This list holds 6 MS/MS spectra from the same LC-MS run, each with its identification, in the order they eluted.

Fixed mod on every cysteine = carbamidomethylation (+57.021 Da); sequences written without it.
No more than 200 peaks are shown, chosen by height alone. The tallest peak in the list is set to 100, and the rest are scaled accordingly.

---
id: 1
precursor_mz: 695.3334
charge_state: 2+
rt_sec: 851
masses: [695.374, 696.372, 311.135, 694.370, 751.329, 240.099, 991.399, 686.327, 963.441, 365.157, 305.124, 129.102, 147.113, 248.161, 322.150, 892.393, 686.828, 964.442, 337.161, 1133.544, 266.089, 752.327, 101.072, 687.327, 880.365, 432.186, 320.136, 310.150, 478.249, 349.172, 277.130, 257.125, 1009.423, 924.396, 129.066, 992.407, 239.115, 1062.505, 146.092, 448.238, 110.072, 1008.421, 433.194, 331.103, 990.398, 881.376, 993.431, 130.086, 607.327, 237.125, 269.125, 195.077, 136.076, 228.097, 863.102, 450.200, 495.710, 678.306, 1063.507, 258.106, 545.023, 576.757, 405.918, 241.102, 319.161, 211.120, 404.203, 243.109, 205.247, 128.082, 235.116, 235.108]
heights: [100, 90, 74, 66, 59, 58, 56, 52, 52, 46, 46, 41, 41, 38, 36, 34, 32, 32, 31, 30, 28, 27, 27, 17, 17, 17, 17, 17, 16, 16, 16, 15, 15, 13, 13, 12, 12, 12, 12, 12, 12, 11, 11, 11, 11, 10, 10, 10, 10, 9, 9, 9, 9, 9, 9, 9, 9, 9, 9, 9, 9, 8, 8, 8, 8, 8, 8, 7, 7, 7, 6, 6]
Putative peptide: QQAVASNNEVSDK
Probability correct: 99%
Other contenders: -
Explained peaks:
a1 101.072
y1-H2O 129.102
y1-NH3 130.086
y1 147.113
b2-H2O 239.115
b2-NH3 240.099
b2-NH3 13C 241.102
b2 257.125
b3-H2O 310.150
b3-NH3 311.135
y6-H2O^2 337.161
y3 349.172
y4 448.238
precursor-H2O^2 686.327
precursor-H2O^2 13C 686.828
precursor-H2O^2 13C2 687.327
y8 892.393
y9 963.441
y9 13C 964.442
y10 1062.505
y10 13C 1063.507
y11 1133.544

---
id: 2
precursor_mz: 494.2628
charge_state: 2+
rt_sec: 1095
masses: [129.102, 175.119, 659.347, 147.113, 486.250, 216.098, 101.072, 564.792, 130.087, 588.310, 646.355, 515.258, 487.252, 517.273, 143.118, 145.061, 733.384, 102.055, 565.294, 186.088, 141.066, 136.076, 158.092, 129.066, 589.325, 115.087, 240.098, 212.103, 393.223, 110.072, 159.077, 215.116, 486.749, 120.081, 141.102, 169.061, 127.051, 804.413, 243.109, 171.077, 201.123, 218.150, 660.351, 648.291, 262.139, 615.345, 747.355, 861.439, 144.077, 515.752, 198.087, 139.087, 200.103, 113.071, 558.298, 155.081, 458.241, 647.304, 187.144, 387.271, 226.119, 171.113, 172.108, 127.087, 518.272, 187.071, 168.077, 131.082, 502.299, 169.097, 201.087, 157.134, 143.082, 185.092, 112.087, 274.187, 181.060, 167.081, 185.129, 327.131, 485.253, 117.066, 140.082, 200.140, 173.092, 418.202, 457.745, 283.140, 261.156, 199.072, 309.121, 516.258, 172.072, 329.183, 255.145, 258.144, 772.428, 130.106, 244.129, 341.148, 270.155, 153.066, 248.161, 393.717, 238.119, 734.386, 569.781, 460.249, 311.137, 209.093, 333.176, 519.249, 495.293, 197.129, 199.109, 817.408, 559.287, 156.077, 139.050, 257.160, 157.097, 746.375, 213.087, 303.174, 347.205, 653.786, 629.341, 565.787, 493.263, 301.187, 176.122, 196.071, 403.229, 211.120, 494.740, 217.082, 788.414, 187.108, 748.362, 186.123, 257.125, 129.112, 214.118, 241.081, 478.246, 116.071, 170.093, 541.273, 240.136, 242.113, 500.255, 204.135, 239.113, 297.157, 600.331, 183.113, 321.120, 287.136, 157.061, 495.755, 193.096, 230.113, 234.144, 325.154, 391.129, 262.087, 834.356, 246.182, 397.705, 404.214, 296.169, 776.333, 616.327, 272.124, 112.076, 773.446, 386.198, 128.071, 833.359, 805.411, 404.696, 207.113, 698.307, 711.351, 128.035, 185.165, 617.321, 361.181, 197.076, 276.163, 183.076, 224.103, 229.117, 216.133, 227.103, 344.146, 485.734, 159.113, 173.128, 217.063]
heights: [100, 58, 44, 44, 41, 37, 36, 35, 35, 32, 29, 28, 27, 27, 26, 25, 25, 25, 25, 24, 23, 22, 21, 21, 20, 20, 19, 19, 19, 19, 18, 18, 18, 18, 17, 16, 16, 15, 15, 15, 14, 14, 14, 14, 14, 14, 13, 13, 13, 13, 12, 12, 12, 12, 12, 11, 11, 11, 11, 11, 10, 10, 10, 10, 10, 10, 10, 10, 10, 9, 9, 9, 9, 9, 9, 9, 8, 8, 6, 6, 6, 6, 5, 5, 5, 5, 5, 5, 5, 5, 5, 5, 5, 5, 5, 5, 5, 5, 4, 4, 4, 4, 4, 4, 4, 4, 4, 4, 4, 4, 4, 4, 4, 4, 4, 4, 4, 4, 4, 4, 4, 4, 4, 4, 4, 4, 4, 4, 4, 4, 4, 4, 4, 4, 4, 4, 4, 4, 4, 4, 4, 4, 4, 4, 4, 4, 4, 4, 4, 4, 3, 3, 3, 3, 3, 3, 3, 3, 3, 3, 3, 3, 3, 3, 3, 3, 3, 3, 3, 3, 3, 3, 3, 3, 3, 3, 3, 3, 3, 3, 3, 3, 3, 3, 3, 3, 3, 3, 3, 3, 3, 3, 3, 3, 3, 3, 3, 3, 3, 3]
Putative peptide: SGALAAGPSTR
Probability correct: 95%
Other contenders: -
Explained peaks:
R-NH3 immonium 112.087
a2 117.066
b2-H2O 127.051
R immonium 129.112
b2 145.061
y1-NH3 158.092
y1 175.119
y1 13C 176.122
b3-H2O 198.087
b3 216.098
a4 301.187
b4 329.183
y4 460.249
y5 517.273
y5 13C 518.272
y6 588.310
y7 659.347
y7 13C 660.351
y8 772.428
Probably mixed in: QGASGSDIVR/2 at m/z 495.26, with b2 186.088, b3 257.125, y2 274.187, y3 387.271, y4 502.299, y6 646.355, y7 733.384, y9 861.439

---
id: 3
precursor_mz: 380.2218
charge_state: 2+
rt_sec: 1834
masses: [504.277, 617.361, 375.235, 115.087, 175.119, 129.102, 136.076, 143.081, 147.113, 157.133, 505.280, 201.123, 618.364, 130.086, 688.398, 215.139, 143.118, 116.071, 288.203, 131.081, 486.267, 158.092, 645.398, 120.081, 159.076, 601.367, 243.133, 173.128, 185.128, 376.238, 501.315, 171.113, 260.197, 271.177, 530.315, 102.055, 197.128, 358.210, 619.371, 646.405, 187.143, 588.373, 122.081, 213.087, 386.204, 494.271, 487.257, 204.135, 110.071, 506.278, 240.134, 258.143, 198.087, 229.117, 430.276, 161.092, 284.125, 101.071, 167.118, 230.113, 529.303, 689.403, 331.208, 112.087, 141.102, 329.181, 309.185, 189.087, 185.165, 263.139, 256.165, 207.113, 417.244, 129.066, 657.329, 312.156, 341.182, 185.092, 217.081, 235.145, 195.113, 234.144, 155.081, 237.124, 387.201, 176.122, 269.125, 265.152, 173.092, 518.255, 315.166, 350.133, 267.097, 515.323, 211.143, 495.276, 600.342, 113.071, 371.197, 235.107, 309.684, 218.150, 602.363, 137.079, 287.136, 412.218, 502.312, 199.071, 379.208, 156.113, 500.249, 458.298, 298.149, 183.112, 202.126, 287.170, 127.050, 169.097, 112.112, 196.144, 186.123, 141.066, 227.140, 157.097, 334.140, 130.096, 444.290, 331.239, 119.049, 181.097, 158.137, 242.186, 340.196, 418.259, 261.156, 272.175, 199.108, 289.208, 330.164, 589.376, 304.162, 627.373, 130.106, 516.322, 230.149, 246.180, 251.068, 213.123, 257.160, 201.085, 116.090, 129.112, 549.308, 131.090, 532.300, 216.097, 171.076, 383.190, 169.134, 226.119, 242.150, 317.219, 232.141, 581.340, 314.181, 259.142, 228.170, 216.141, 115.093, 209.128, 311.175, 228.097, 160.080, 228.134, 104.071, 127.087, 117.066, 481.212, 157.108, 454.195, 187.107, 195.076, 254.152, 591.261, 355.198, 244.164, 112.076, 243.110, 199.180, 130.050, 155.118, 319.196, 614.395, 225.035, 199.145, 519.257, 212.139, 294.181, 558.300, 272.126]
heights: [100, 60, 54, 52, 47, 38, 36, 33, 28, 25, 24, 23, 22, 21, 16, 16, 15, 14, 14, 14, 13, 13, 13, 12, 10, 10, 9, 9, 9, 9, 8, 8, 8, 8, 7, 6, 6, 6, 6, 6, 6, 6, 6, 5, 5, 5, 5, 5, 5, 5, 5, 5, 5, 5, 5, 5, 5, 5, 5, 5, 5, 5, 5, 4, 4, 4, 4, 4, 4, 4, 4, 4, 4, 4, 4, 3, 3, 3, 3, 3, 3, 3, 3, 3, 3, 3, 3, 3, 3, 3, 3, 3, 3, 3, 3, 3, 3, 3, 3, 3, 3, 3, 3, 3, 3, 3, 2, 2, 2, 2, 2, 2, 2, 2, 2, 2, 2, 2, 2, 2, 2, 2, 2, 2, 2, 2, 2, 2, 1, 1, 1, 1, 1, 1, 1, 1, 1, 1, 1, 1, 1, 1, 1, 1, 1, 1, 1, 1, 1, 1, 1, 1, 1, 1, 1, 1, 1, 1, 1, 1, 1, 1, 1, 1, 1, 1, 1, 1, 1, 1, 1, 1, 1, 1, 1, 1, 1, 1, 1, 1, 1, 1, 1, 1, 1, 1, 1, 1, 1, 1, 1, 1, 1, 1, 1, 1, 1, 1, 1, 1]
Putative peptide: AAIESLR
Probability correct: 95%
Other contenders: -
Explained peaks:
E immonium 102.055
R-NH3 immonium 112.087
a2 115.087
a2 13C 116.090
R immonium 129.112
b2 143.081
y1-H2O 157.108
int AI-CO 157.133
y1-NH3 158.092
int AI-CO 13C 158.137
int SL-CO 173.128
y1 175.119
y1 13C 176.122
int SL-H2O 183.112
int AI 185.128
int ES-CO 189.087
int ES-H2O 199.071
int SL 201.123
int SL 13C 202.126
int IE-CO 215.139
int IE-CO 13C 216.141
int ES 217.081
a3 228.170
int IE 243.133
b3 256.165
y2-NH3 271.177
y2 288.203
y2 13C 289.208
y5^2 309.185
y5^2 13C 309.684
int IES-H2O 312.156
int IES 330.164
y3-NH3 358.210
y3 375.235
y3 13C 376.238
y4-H2O 486.267
y4 504.277
y4 13C 505.280
y5 617.361
y5 13C 618.364
y5 13C2 619.371
y6 688.398
y6 13C 689.403

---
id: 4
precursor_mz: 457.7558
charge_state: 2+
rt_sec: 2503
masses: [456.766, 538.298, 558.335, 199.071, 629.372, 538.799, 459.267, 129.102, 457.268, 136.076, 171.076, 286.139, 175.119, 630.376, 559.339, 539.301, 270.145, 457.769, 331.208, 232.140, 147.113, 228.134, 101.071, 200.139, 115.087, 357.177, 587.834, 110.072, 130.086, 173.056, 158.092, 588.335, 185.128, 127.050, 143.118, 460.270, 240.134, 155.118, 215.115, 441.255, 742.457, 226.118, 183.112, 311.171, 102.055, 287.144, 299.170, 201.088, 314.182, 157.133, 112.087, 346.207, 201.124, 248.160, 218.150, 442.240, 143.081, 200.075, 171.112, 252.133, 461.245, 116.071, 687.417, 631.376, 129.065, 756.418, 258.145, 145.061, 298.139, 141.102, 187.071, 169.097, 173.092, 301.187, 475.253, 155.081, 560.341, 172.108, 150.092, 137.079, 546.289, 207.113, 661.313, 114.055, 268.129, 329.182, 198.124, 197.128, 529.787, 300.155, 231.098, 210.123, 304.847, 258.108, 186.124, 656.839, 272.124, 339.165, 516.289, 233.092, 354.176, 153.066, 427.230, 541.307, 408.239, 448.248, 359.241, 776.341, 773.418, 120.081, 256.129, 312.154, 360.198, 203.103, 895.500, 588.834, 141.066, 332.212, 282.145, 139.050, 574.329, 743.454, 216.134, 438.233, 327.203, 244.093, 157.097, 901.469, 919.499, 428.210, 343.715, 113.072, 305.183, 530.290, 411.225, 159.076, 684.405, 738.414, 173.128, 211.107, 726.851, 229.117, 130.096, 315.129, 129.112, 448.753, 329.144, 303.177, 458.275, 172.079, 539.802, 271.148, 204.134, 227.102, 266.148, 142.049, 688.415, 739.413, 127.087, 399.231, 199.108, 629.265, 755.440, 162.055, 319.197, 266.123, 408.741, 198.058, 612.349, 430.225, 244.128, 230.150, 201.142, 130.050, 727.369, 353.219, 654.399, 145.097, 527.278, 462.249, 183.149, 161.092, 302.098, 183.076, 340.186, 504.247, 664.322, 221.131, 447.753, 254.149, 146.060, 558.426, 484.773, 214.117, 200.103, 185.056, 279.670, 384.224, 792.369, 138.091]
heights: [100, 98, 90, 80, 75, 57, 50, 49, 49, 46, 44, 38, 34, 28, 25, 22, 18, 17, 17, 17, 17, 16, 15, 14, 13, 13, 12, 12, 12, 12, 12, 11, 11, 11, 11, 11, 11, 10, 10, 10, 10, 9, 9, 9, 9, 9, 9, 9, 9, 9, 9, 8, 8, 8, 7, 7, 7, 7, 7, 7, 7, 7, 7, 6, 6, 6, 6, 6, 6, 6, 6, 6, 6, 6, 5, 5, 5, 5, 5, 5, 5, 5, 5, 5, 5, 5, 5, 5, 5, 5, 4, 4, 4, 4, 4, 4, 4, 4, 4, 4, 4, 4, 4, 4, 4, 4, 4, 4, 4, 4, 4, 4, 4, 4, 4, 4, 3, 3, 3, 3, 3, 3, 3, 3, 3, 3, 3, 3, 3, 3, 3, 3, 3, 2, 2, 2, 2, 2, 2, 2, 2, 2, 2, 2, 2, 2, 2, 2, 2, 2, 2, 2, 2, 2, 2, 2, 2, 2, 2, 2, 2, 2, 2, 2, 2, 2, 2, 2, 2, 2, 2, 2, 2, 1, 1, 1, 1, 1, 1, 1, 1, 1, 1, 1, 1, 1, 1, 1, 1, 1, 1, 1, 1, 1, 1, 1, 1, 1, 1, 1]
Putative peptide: GDLAVQVGR
Probability correct: 90%
Other contenders: -
Explained peaks:
Q immonium 101.071
R-NH3 immonium 112.087
R immonium 129.112
a2 145.061
y1-NH3 158.092
b2 173.056
y1 175.119
y2-NH3 215.115
y2 232.140
a3 258.145
b3-H2O 268.129
y5^2 279.670
b3 286.139
b3 13C 287.144
int AVQ 299.170
y3-NH3 314.182
int VQV 327.203
a4 329.182
y3 331.208
y3 13C 332.212
b4-H2O 339.165
b4 357.177
int VQVG 384.224
b5-H2O 438.233
y4-H2O 441.255
y4-NH3 442.240
y5-NH3 541.307
y5 558.335
y5 13C 559.339
y5 13C2 560.341
y6-NH3 612.349
y6 629.372
y6 13C 630.376
y6 13C2 631.376
y7 742.457
Probably mixed in: EAVVGAADDAEGAAK/3 at m/z 458.56, with y1 147.113, b2 201.088, y2 218.150, b3 300.155, y4 346.207, y5 475.253, b6 527.278, y6 546.289, y7 661.313, y8 776.341

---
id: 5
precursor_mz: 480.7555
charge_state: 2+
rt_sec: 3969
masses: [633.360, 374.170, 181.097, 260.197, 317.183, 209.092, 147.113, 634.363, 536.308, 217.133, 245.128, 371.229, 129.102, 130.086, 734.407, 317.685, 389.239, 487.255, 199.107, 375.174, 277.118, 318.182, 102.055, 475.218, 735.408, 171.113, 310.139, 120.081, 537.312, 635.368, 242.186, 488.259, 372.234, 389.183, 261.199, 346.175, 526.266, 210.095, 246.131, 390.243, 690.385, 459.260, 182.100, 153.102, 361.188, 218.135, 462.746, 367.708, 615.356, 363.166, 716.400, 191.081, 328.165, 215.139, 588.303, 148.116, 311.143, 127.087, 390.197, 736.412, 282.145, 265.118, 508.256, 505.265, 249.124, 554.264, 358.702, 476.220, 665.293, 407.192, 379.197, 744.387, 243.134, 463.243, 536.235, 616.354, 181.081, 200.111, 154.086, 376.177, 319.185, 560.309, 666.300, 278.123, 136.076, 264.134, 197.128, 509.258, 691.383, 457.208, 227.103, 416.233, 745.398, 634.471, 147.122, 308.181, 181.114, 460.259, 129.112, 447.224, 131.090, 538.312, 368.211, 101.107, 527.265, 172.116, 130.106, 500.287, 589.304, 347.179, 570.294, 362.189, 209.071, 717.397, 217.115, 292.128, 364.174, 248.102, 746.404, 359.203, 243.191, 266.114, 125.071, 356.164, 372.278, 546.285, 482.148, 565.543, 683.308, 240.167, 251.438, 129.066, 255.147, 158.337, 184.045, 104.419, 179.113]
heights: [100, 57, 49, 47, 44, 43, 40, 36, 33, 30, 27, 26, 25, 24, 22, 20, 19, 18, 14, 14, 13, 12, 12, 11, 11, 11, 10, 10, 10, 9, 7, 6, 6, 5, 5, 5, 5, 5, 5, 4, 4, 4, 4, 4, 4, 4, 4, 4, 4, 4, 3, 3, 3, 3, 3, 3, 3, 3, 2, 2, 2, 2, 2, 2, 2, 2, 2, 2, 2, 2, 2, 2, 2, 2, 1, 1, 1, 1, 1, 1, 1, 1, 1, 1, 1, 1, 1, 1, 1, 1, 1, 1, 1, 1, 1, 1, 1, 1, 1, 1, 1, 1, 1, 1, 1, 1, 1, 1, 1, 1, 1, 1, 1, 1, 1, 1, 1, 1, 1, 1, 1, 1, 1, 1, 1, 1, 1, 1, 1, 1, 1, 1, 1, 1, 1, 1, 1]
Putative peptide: EPTPFELK
Probability correct: 98%
Other contenders: -
Explained peaks:
K immonium 101.107
a1 102.055
F immonium 120.081
y1-H2O 129.102
y1-NH3 130.086
y1-H2O 13C 130.106
y1-NH3 13C 131.090
y1 147.113
y1 13C 148.116
a2 199.107
a2 13C 200.111
b2-H2O 209.092
b2-H2O 13C 210.095
int EL-CO 215.139
int PF-CO 217.133
int PF-CO 13C 218.135
b2 227.103
y2-H2O 242.186
int EL 243.134
y2-H2O 13C 243.191
int PF 245.128
int PF 13C 246.131
int FE-CO 249.124
y2 260.197
y2 13C 261.199
int FE 277.118
int FE 13C 278.123
y5-H2O^2 308.181
b3-H2O 310.139
b3-H2O 13C 311.143
y5^2 317.183
y5^2 13C 317.685
int TPF-H2O 328.165
int TPF 346.175
int TPF 13C 347.179
y6-H2O^2 358.702
y6-H2O^2 13C 359.203
y6^2 367.708
y6^2 13C 368.211
y3-H2O 371.229
y3-H2O 13C 372.234
int PFE 374.170
int PFE 13C 375.174
int PFE 13C2 376.177
y3 389.239
y3 13C 390.243
b4-H2O 407.192
y7^2 416.233
int TPFE 475.218
int TPFE 13C 476.220
int PFEL 487.255
int PFEL 13C 488.259
y4 536.308
y4 13C 537.312
y4 13C2 538.312
b5-H2O 554.264
y5 633.360
y5 13C 634.363
y5 13C2 635.368
b6-H2O 683.308
y6-H2O 716.400
y6-H2O 13C 717.397
y6 734.407
y6 13C 735.408
y6 13C2 736.412

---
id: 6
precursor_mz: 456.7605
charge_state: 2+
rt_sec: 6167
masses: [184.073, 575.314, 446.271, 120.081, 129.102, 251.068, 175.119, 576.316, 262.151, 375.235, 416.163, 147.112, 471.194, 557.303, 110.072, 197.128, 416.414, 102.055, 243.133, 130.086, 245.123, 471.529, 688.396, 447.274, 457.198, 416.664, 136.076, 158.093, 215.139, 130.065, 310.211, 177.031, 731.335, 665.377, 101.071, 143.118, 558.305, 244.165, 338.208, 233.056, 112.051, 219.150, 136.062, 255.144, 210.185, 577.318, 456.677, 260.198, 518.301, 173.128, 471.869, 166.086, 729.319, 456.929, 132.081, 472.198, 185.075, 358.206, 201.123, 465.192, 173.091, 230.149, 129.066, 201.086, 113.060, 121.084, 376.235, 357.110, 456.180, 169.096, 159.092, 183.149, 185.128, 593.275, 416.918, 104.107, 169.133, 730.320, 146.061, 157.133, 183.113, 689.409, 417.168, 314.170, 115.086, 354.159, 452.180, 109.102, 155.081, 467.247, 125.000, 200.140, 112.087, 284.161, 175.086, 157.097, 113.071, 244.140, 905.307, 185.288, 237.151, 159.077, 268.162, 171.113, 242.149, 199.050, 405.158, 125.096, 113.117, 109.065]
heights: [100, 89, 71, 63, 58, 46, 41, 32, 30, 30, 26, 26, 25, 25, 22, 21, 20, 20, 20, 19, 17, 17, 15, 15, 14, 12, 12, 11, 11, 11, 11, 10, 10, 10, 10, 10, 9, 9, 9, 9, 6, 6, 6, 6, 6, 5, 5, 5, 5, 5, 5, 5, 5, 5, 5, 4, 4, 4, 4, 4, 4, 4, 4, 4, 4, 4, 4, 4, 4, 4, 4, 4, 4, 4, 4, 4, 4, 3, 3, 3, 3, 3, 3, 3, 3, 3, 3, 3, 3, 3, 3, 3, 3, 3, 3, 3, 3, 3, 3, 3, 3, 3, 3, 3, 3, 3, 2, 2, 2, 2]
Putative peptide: (pyro)-QLIEALSR
Probability correct: 95%
Other contenders: -
Explained peaks:
Q immonium 101.071
E immonium 102.055
R-NH3 immonium 112.087
y1-NH3 158.093
y1 175.119
a2 197.128
y2-H2O 244.140
y2-NH3 245.123
y2 262.151
a3 310.211
int IEA 314.170
b3 338.208
y3-NH3 358.206
y3 375.235
y3 13C 376.235
y4 446.271
y4 13C 447.274
b4 467.247
y5-H2O 557.303
y5-H2O 13C 558.305
y5 575.314
y5 13C 576.316
y5 13C2 577.318
y6 688.396

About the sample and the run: Origin (species): Chlorella vulgaris. Sample details: material: whole cells; treatment: spark discharge; extract: pellet; time: directly processed. The digest was prepared with trypsin. MS/MS on Q Exactive, fragmentation by HCD.